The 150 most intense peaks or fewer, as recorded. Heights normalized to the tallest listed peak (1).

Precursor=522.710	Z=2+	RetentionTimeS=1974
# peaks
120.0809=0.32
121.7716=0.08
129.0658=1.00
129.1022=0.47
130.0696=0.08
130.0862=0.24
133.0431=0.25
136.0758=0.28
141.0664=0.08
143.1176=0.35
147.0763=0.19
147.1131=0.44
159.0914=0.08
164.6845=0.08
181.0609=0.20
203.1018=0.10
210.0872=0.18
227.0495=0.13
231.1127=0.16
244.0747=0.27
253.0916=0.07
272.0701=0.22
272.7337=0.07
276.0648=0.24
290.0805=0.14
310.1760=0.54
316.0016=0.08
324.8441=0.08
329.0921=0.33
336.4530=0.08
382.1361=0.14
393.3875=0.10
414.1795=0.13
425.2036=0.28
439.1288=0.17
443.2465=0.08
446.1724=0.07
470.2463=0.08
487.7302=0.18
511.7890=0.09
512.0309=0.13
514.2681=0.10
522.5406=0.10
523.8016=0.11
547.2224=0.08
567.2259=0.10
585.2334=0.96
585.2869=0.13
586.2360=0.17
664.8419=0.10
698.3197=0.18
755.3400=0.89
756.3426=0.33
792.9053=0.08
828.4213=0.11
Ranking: {"EC(+57.02)GIC(+57.02)DYK": "99%"}
Chemical formula: C42H65N11O16S2 | Matched intensity: 54% | Backbone bonds with an ion: 6 of 7 | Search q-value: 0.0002 | Measured neutral mass: 1043.405 Da | Residues the ladder does not order: E1-C2
What each peak is: {"129.1022": "y1-H2O", "130.0862": "y1-NH3", "133.0431": "Imm-C(cam)", "136.0758": "Imm-Y", "147.1131": "y1", "272.0701": "b2-H2O", "276.0648": "internal C(+57.02)D", "290.0805": "b2", "310.1760": "y2", "329.0921": "b3-H2O", "425.2036": "y3", "439.1288": "internal C(+57.02)DY", "446.1724": "internal GIC(+57.02)D", "567.2259": "y4-H2O", "585.2334": "y4", "586.2360": "y4 13C", "698.3197": "y5", "755.3400": "y6", "756.3426": "y6 13C"}

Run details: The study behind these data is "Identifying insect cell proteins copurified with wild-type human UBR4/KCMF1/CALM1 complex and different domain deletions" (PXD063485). Organism of origin: Trichoplusia ni. The sample: strain: High Five cells; material: purified recombinant human UBR4/KCMF1/CALM1 complex with copurified insect proteins; extract: HisTrap affinity and size-exclusion purification. Peptides were generated by digestion with trypsin. Tandem mass spectra were obtained on Orbitrap Exploris 480 by means of HCD fragmentation.